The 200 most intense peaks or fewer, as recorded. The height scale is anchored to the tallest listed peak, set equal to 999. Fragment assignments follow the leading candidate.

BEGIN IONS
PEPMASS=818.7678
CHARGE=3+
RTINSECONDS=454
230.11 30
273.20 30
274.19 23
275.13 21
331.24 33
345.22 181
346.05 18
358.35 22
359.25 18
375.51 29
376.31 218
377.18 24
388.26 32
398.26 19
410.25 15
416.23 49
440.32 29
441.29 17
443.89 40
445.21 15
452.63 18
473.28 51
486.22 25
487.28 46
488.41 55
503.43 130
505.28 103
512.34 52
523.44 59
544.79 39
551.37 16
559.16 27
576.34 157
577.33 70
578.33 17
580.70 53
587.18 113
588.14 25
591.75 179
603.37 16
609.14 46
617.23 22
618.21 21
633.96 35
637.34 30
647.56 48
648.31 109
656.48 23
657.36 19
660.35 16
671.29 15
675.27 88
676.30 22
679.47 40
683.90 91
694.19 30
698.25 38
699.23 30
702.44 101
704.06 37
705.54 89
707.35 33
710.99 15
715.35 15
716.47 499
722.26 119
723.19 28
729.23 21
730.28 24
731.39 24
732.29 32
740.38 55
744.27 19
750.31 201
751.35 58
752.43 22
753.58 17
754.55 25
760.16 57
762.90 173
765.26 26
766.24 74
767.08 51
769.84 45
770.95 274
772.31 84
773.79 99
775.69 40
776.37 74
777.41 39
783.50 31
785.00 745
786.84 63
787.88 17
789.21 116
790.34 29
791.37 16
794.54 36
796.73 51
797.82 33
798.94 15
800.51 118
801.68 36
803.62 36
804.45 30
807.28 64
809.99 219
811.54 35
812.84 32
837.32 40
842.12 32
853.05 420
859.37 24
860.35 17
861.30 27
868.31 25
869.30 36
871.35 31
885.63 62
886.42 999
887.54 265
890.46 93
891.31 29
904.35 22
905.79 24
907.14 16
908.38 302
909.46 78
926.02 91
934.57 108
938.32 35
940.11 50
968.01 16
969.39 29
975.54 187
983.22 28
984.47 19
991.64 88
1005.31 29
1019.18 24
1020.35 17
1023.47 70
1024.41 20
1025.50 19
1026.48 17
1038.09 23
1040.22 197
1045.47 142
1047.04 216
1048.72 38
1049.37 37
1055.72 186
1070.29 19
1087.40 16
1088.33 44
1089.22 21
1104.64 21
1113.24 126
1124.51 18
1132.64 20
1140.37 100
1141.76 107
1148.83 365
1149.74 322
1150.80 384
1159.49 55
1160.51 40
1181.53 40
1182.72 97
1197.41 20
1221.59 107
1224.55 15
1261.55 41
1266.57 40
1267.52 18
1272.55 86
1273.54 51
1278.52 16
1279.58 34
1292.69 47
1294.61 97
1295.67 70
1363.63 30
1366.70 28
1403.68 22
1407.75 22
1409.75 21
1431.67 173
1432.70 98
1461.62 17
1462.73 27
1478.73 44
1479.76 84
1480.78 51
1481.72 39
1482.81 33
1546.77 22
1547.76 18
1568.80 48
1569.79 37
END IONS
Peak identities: none
Top hit: not identified
Observed mass: 2453.282 Da

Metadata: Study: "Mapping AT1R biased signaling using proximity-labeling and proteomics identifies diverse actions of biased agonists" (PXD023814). The sample was obtained from Homo sapiens. Sample conditions: material: cells (streptavidin-enriched proximity-labeled proteins); genotype: doxycycline-inducible AT1R-APEX overexpression; extract: biotin-streptavidin enrichment; method: TMT multiplexed labeling, Orbitrap. The protease here was trypsin. The spectra were recorded with CID fragmentation. Low-resolution MS/MS; allow 0.5 m/z on fragment masses.